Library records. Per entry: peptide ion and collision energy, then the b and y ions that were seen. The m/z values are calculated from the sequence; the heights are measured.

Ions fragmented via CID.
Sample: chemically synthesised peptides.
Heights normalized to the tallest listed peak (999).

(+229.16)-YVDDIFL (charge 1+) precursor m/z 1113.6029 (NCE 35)
393.234,60 "b1"|492.302,60 "b2"|607.329,280 "b3"|721.377,20 "y6"
722.356,999 "b4"|835.440,569 "b5"|982.508,460 "b6"

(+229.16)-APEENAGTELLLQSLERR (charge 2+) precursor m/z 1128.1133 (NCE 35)
331.220,49 "y2"|527.303,219 "b3"|628.870,73 "y10^2+"|656.345,292 "b4"
660.379,49 "y5"|743.423,49 "y13^2+"|770.388,171 "b5"|788.437,49 "y6"
800.444,244 "y14^2+"|841.425,219 "b6"|864.966,463 "y15^2+"|898.447,73 "b7"
901.521,49 "y7"|978.013,682 "y17^2+"|999.494,97 "b8"|1014.605,49 "y8"
1041.057,999 "b17^2+"|1128.537,24 "b9"|1241.621,146 "b10"|1256.732,24 "y10"
1354.705,195 "b11"|1357.780,24 "y11"|1414.801,73 "y12"|1467.789,146 "b12"
1485.838,146 "y13"|1595.848,171 "b13"|1599.881,219 "y14"|1682.880,24 "b14"
1728.924,97 "y15"|1925.006,341 "b16"|1955.019,49 "y17"

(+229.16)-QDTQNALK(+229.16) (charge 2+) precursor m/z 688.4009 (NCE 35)
358.229,270 "b1"|376.276,599 "y1"|473.256,999 "b2"|489.360,320 "y2"
509.790,190 "y7^2+"|560.397,330 "y3"|574.303,220 "b3"|702.362,80 "b4"
802.498,190 "y5"|816.405,240 "b5"|887.442,300 "b6"|903.546,849 "y6"
1000.526,380 "b7"|1018.573,450 "y7"

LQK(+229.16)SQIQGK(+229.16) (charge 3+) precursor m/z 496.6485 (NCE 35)
188.642,10 "y1^2+"|217.152,20 "y2^2+"|242.150,150 "b2"|281.182,50 "y3^2+"
300.208,60 "b3^2+"|337.724,250 "y4^2+"|343.724,170 "b4^2+"|376.276,300 "y1"
407.753,350 "b5^2+"|433.297,909 "y2"|445.269,110 "y6^2+"|464.295,999 "b6^2+"
528.324,330 "b7^2+"|556.835,60 "b8^2+"|561.356,999 "y3"|599.408,130 "b3"
623.898,290 "y7^2+"|674.440,509 "y4"|686.440,120 "b4"|687.927,20 "y8^2+"
802.498,10 "y5"|814.498,190 "b5"|889.530,10 "y6"|927.582,70 "b6"

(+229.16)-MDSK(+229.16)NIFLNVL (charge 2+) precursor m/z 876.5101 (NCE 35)
361.211,10 "b1"|476.238,100 "b2"|517.789,50 "b5^2+"|574.331,100 "b6^2+"
647.865,260 "b7^2+"|704.407,240 "b8^2+"|761.429,999 "b9^2+"|810.963,589 "b10^2+"
920.528,10 "b4"|1034.570,20 "b5"|1147.655,40 "b6"|1276.783,80 "y9"
1294.723,30 "b7"|1391.810,10 "y10"|1407.807,20 "b8"

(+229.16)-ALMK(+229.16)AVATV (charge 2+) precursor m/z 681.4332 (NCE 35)
301.207,80 "b1"|414.291,70 "b2"|451.799,200 "b4^2+"|487.317,549 "b5^2+"
536.851,739 "b6^2+"|545.332,60 "b3"|572.370,999 "b7^2+"|622.894,400 "b8^2+"
817.534,70 "y6"|902.590,20 "b4"|948.575,70 "y7"|973.627,20 "b5"
1061.659,70 "y8"|1072.695,20 "b6"|1143.732,50 "b7"

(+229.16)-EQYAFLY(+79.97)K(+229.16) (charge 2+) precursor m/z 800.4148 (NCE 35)
359.213,290 "b1"|376.276,230 "y1"|487.271,420 "b2"|619.305,340 "y2"
621.312,20 "y7^2+"|650.335,569 "b3"|721.372,999 "b4"|732.389,430 "y3"
868.440,430 "b5"|879.458,819 "y4"|950.495,589 "y5"|981.524,340 "b6"
1113.558,350 "y6"|1224.554,430 "b7"